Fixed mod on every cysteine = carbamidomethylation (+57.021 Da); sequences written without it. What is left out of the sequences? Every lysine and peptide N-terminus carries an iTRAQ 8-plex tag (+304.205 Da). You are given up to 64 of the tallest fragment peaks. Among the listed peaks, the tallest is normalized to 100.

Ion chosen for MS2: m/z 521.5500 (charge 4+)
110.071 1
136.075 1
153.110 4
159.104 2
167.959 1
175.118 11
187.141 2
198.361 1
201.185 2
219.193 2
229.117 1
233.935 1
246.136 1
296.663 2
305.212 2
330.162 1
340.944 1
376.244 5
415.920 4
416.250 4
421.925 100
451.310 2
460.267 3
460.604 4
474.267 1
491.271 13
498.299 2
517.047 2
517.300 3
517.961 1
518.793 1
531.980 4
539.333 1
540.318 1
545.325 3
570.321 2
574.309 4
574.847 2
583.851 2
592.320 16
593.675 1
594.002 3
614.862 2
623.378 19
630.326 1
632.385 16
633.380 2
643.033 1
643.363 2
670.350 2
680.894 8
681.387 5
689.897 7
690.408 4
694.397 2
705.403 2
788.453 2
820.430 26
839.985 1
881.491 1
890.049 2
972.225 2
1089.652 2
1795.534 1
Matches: {"ADTLDPALLRPGRLDR": "90%"}
Molecular formula: C83[13C]7H155N28[15N]O27
Monoisotopic mass: 2082.1852 Da
Precursor mass error: -6.9 ppm
Backbone bonds with an ion: 7 of 15
Taxon: Phaeodactylum tricornutum
Measured neutral mass: 2082.171 Da
Order not shown by the fragments: A7-D15
Peak labels: {"y1": 175.118, "y10++": 583.851, "y11++": 632.385, "y11+++": 421.925, "y12++": 689.897, "y12+++": 460.267, "b1": 376.244, "b2": 491.271, "b3": 592.320, "b4": 705.403, "b5": 820.430, "y9-H2O++": 539.333, "y10-H2O++": 574.847, "y11-H2O++": 623.378, "y12-H2O++": 680.894, "y12-NH3++": 681.387, "y14-NH3++": 788.453, "b3-H2O": 574.309, "precursor-H2O++++": 517.047, "precursor-NH3++++": 517.300, "int. LD": 229.117, "int. DTL": 330.162, "whole tag": 305.212, "y12+++ iso1": 460.604}

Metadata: Sampled organism(s): Phaeodactylum tricornutum. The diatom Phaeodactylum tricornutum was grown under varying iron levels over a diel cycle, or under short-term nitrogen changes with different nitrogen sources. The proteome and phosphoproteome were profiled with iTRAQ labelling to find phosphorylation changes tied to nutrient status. Sample conditions: material: cells. The proteins had been digested by trypsin. The spectra were recorded on LTQ Orbitrap Velos.